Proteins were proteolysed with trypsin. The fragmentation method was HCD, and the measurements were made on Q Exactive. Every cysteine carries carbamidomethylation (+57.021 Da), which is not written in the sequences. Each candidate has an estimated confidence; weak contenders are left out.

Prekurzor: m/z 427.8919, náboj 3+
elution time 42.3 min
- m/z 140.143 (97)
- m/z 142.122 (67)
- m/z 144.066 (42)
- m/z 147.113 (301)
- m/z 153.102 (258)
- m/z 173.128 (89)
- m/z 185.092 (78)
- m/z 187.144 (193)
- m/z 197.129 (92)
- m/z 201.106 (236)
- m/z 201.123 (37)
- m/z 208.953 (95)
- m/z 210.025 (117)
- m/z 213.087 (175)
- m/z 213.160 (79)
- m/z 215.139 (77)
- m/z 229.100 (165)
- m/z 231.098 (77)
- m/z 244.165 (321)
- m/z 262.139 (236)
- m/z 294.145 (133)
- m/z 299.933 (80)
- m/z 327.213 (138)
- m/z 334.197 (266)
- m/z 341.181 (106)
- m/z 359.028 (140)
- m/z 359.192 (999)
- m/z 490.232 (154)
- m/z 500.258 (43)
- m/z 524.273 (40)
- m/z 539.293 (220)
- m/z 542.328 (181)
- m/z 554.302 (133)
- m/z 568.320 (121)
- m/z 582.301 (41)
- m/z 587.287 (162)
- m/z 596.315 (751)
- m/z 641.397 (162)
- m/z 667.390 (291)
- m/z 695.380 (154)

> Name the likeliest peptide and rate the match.
LGRPDGVPMPDK (99%)

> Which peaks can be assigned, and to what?
147.113  y1 +K
262.139  y2 +D
359.192  y3 +P
490.232  y4 +M
587.287  y5 +P
294.145  y5^2
327.213  b3 +LGR
539.293  b5 +PD
596.315  b6 +G
695.380  b7 +V
341.181  y3-H2O
153.102  b2-H2O
568.320  a6
667.390  a7
185.092  internal PD-CO
197.129  internal VP
201.106  internal PM-CO
213.087  internal PD
229.100  internal PM